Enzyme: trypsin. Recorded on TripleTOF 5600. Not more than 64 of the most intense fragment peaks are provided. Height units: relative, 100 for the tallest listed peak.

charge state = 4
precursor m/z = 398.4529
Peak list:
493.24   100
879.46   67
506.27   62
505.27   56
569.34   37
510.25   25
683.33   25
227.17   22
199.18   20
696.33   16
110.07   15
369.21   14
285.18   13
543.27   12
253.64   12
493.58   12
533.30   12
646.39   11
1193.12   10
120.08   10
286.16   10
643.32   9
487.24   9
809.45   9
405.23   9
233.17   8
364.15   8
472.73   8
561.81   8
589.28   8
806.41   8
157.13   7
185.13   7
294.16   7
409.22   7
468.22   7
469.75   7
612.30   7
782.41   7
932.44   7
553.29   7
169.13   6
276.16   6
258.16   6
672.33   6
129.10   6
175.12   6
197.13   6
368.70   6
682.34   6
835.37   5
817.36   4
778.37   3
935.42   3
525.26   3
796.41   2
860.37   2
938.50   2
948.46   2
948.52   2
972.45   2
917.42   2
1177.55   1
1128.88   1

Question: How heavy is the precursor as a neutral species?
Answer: The neutral mass is 1589.782 Da, from (m/z − 1.00728) × 4.

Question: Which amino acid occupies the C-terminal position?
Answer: Residue: arginine (R).

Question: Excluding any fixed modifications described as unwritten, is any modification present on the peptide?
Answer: No, none.

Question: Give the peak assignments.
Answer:
175.12  y1
409.22  y3
506.27  y4
253.64  y4^2+
643.32  y5
935.42  y7
468.22  y7^2+
1177.55  y9
589.28  y9^2+
493.24  y12^3+
543.27  b5
948.46  b8
917.42  y7-H2O
525.26  b5-H2O
110.07  H immonium
120.08  F immonium

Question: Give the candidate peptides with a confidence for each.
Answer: IGDKEIEYHPSFR (0.99)

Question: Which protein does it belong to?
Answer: Dynein axonemal heavy chain 17 (DNAH17, A0A8D0VEH4), residues 3512 to 3524 (not unique: other genes encoding it, 14).